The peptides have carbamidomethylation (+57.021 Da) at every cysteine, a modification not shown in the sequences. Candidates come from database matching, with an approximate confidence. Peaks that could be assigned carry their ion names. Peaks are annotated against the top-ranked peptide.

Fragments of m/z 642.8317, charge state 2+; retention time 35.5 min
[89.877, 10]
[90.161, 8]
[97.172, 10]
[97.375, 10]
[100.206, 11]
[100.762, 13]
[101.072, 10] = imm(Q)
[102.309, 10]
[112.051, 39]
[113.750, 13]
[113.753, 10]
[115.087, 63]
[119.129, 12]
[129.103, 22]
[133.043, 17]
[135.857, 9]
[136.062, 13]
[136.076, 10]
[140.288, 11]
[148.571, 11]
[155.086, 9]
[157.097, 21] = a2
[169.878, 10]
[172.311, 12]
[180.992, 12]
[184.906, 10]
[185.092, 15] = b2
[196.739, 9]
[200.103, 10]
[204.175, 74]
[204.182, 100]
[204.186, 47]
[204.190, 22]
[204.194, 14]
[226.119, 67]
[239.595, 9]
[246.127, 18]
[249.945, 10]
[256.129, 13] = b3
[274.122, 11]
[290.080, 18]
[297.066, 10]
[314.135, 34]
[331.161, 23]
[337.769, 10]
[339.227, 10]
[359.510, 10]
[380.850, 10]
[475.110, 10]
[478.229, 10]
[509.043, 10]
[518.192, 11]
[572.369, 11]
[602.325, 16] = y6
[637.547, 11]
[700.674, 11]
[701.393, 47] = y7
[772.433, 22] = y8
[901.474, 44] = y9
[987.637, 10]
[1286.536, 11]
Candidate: SPAQEAVGSPVSR, probability 99%
PTMs: none; Elemental formula: C53H89N17O20; Monoisotopic mass: 1283.6470 Da; Bonds covered: 6 of 12

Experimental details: Proteins were cut into peptides with trypsin. Instrument: Q Exactive.